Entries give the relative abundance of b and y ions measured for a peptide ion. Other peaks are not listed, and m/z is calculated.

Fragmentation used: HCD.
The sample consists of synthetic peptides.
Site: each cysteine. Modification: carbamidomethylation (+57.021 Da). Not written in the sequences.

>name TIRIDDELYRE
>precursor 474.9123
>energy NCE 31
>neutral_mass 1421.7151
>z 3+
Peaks
[148.060]=180 y1+
[186.124]=10 b3++
[215.139]=60 b2+
[234.116]=30 y3++
[290.658]=70 y4++
[300.179]=20 b5++
[304.162]=120 y2+
[357.693]=60 b6++
[371.240]=70 b3+
[422.214]=40 b7++
[467.225]=1000 y3+
[484.324]=20 b4+
[580.309]=540 y4+
[599.351]=90 b5+
[604.799]=460 y9++
[638.338]=30 b10++
[661.341]=160 y10++
[709.352]=100 y5+
[714.378]=400 b6+
[824.378]=50 y6+
[843.421]=420 b7+
[939.405]=10 y7+
[956.505]=20 b8+

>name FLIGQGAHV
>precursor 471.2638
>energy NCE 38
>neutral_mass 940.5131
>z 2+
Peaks
[118.086]=10 y1+
[255.145]=1000 y2+
[261.160]=300 b2+
[326.182]=110 y3+
[383.204]=230 y4+
[511.262]=40 y5+
[568.284]=500 y6+
[681.368]=350 y7+
[794.452]=30 y8+

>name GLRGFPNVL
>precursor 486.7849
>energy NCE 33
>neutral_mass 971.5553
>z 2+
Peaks
[132.102]=90 y1+
[171.113]=10 b2+
[231.170]=70 y2+
[314.682]=190 b6++
[327.214]=30 b3+
[371.703]=90 b7++
[384.235]=20 b4+
[421.238]=40 b8++
[442.266]=20 y4+
[531.304]=330 b5+
[628.357]=20 b6+
[742.399]=1000 b7+
[841.468]=100 b8+

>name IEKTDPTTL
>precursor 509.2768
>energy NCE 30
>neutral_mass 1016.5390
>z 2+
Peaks
[132.102]=390 y1+
[233.150]=1000 y2+
[243.134]=400 b2+
[334.197]=20 y3+
[342.682]=60 b6++
[371.229]=40 b3+
[393.206]=100 b7++
[431.250]=220 y4+
[443.729]=90 b8++
[472.277]=60 b4+
[546.277]=40 y5+
[587.304]=440 b5+
[775.420]=490 y7+
[785.404]=410 b7+
[886.452]=310 b8+
[904.462]=400 y8+

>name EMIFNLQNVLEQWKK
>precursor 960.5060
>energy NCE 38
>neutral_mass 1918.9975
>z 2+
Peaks
[147.113]=100 y1+
[261.090]=1000 b2+
[275.208]=170 y2+
[374.174]=210 b3+
[461.287]=220 y3+
[521.243]=50 b4+
[589.346]=150 y4+
[635.286]=20 b5+
[700.388]=90 y11++
[718.388]=200 y5+
[748.370]=20 b6+
[831.472]=220 y6+
[930.541]=80 y7+
[1044.584]=160 y8+
[1172.642]=120 y9+
[1285.726]=110 y10+
[1399.769]=100 y11+
[1546.838]=40 y12+